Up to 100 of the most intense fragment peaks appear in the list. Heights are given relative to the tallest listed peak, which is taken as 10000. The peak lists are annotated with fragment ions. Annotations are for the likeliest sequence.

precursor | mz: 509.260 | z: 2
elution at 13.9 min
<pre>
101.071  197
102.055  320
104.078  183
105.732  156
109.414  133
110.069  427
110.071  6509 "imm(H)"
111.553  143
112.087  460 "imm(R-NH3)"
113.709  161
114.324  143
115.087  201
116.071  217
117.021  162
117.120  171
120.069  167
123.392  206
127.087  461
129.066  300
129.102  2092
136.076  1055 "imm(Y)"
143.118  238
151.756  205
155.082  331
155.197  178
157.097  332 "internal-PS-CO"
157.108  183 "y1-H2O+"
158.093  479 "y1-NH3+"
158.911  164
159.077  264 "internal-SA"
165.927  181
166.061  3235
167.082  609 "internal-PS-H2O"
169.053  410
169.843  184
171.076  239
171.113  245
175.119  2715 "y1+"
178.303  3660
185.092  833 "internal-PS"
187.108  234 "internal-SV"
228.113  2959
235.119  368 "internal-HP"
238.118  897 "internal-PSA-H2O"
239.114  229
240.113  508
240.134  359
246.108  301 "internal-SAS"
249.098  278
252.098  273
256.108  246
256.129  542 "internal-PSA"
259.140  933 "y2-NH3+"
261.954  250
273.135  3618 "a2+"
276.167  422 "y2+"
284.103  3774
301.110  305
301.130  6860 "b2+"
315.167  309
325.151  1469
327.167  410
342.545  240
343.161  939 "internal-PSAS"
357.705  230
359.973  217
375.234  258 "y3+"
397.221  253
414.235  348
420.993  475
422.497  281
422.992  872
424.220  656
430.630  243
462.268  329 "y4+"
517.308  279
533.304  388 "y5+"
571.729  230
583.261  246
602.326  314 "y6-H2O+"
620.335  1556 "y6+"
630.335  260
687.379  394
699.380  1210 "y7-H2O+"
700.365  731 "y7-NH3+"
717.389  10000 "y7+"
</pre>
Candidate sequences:
* YHPSASVTR	99%
Molecular formula: C44H68N14O14 | Share of listed intensity explained: 58% | Cleavages seen: 7 of 8 | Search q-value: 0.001 | Organism: Scylla paramamosain

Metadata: Sampled organism(s): Scylla paramamosain. Gill proteins extracted with 8 M urea and sonication, cleaned up, separated by SDS-PAGE in five fractions, in-gel trypsin digestion, fractions pooled; C18 nanoLC with 194 min gradient on Orbitrap Fusion Lumos, DDA HCD; MaxQuant LFQ. Protein cleavage by trypsin. Instrument: Orbitrap Fusion Lumos; fragmentation: HCD.